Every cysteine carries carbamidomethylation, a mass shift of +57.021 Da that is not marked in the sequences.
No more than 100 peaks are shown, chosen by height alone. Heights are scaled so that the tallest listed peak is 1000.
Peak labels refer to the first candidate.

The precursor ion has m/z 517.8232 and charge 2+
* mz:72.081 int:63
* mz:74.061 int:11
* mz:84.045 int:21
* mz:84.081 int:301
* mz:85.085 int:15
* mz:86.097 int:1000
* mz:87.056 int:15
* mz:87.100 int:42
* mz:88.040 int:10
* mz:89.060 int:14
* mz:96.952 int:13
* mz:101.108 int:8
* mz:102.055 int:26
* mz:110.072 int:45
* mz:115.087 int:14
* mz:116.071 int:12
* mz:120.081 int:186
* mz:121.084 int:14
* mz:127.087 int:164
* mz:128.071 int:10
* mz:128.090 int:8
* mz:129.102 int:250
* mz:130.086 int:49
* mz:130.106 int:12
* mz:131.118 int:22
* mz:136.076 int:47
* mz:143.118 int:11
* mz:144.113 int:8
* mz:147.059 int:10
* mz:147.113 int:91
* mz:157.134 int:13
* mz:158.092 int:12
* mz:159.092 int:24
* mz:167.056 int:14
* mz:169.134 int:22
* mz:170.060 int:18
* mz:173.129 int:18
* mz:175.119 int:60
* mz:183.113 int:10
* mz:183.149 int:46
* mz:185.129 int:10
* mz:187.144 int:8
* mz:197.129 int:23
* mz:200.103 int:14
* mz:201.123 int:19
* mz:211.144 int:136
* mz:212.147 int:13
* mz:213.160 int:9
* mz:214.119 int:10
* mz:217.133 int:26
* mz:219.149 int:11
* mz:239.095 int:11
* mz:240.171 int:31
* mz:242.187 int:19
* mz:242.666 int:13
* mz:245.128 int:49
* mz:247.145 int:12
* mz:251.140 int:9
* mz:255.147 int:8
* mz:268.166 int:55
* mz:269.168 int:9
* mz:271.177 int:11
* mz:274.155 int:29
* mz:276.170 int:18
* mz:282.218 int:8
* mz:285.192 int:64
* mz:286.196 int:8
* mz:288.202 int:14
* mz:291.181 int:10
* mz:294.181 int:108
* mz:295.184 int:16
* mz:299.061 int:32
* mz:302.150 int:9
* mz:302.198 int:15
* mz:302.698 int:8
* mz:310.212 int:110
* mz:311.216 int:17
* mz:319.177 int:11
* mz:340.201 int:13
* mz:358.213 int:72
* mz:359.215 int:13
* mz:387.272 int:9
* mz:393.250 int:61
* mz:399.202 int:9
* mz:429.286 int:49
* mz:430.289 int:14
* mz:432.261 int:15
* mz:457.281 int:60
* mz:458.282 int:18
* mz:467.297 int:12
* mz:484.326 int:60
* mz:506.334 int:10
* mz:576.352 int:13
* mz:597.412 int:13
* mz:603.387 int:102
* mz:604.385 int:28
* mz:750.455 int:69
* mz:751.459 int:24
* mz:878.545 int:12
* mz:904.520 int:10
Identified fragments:
V immonium 72.08
K-NH3 immonium 84.08
K-NH3 immonium M+1 85.09
L/I immonium 86.10
L/I immonium M+1 87.10
K immonium 101.11
F immonium 120.08
F immonium M+1 121.08
y1-H2O+ 129.10
y1-NH3+ 130.09
y1-H2O+ M+1 130.11
y1+ 147.11
internal PL-CO 183.15
internal PL 211.14
internal PL M+1 212.15
internal LV 213.16
internal FP-CO 217.13
internal VF-CO 219.15
internal FP 245.13
internal VF 247.15
b2-NH3+ 268.17
b2-NH3+ M+1 269.17
y2-H2O+ 276.17
b2+ 285.19
b2+ M+1 286.20
internal K[+43.0058]F-CO 291.18
y2+ 294.18
y2+ M+1 295.18
y5++ 302.20
y5++ M+1 302.70
internal PLV 310.21
internal PLV M+1 311.22
internal K[+43.0058]F 319.18
internal FPL 358.21
internal FPL M+1 359.22
y3+ 393.25
b3+ 432.26
internal FPLV 457.28
internal FPLV M+1 458.28
y4+ 506.33
y5+ 603.39
y5+ M+1 604.39
y6+ 750.46
y6+ M+1 751.46
Sequences that fit: {"IK[+43.0058]FPLVFK": "about even", "[+43.0058]-IKFPLVFK": "about even"}
Measured neutral mass: 1033.632 Da

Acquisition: Digestion: trypsin. Fragmentation used: HCD.